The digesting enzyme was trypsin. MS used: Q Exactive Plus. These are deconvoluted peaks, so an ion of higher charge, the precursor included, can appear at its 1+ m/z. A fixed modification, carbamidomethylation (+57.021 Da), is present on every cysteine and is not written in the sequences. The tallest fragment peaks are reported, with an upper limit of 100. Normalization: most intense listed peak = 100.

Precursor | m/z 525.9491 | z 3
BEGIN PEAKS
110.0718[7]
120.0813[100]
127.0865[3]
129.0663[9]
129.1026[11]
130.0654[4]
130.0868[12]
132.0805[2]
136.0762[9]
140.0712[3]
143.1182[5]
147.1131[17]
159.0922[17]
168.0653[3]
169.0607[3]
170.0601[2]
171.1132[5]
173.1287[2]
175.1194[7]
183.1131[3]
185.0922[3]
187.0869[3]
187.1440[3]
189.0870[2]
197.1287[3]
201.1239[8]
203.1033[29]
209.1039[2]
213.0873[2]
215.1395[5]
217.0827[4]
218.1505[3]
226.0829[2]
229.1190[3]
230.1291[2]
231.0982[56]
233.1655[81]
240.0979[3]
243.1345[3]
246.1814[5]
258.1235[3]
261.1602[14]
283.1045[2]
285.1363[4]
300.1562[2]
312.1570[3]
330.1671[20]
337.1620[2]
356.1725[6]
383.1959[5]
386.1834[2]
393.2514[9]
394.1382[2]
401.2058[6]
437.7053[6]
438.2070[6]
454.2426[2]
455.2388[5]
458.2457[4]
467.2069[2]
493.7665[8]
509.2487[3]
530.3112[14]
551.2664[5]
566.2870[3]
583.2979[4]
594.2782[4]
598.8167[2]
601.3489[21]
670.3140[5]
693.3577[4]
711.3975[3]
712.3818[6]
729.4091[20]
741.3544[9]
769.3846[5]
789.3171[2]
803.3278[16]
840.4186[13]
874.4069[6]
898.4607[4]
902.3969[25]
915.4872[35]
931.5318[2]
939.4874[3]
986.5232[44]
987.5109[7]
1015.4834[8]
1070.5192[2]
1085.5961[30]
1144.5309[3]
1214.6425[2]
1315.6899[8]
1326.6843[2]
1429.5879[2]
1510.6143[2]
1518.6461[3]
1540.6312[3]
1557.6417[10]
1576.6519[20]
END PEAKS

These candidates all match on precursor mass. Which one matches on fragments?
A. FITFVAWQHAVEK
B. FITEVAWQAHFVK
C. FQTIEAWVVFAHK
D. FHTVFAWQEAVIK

Answer: B
Matched b and y ions per candidate: 4 for A, 15 for B, 2 for C and 4 for D.

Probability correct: 0.99
Fragment ions: 110.0718 (immonium H), 120.0813 (immonium F), 129.1026 (y1-H2O), 130.0868 (y1-NH3), 143.1182 (internal VA-CO), 147.1131 (y1), 159.0922 (immonium W), 171.1132 (internal VA), 187.1440 (internal IT-CO), 197.1287 (y3++), 201.1239 (internal EV-CO), 203.1033 (internal TE-CO), 209.1039 (internal AH), 213.0873 (internal TE-H2O), 215.1395 (internal IT), 229.1190 (internal EV), 230.1291 (internal AW-CO), 231.0982 (internal TE), 233.1655 (a2), 246.1814 (y2), 258.1235 (internal AW), 261.1602 (b2), 285.1363 (internal HF), 300.1562 (internal EVA), 312.1570 (internal TEV-H2O), 330.1671 (internal TEV), 337.1620 (internal QAH), 356.1725 (internal AHF), 386.1834 (internal AWQ), 393.2514 (y3), 401.2058 (internal TEVA), 455.2388 (internal AHFV), 458.2457 (y7++), 493.7665 (y8++), 530.3112 (y4), 583.2979 (b10-H2O++), 598.8167 (y10-H2O++), 601.3489 (y5), 712.3818 (y6-NH3), 729.4091 (y6), 898.4607 (y7-NH3), 915.4872 (y7), 986.5232 (y8), 1085.5961 (y9), 1214.6425 (y10), 1315.6899 (y11)